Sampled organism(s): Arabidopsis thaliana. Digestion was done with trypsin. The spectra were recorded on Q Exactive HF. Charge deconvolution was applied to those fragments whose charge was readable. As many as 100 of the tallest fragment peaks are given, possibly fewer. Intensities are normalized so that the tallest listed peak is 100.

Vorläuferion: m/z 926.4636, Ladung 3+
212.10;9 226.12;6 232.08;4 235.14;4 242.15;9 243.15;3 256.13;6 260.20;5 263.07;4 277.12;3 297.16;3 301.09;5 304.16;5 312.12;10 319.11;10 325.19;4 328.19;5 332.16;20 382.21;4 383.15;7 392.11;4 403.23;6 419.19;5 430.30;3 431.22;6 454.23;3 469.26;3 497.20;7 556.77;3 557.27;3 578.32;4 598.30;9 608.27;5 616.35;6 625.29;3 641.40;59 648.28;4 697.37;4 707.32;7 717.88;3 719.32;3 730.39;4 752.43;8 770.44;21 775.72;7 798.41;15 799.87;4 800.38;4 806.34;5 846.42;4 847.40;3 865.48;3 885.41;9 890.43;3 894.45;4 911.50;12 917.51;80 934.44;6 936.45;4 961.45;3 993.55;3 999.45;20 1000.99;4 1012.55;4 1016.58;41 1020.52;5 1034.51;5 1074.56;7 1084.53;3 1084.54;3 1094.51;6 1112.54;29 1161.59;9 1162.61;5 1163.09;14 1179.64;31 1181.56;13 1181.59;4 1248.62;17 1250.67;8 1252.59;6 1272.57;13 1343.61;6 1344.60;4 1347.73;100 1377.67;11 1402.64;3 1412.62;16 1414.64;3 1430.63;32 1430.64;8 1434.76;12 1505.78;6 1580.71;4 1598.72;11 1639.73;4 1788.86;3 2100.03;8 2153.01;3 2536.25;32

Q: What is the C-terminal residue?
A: Lysine, K.

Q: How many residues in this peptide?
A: Residue count: 26.

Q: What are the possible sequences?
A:
1. [Gln->pyro-Glu]-QAEANKPYGGIC[Carbamidomethyl]ASPAYVFEPNGLLK 0.90

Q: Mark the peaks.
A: internal-PN = 212.10, internal-C[Carbamidomethyl]A = 232.08, internal-NK = 243.15, internal-ASP = 256.13, y2 = 260.20, internal-FE = 277.12, internal-C[Carbamidomethyl]AS-H2O = 301.09, b3 = 312.12, internal-C[Carbamidomethyl]AS = 319.11, internal-PAY = 332.16, internal-PNGL = 382.21, b4 = 383.15, internal-SPAY = 419.19, y4 = 430.30, b5 = 497.20, b11++ = 556.77, b6-NH3 = 608.27, b6 = 625.29, y6 = 641.40, internal-PYGGIC[Carbamidomethyl] = 648.28, y13++ = 717.88, y7-H2O = 752.43, y7 = 770.44, b16++ = 799.87, b16++ 13C = 800.38, b8 = 885.41, y8 = 917.51, b10 = 999.45, y9 = 1016.58, a11 = 1084.54, b11 = 1112.54, y10-NH3 = 1162.61, y10 = 1179.64, y11 = 1250.67, b12 = 1272.57, b13 = 1343.61, y12 = 1347.73, a14 = 1402.64, b14-H2O = 1412.62, b14 = 1430.63, y13 = 1434.76, b16-H2O = 1580.71, b16 = 1598.72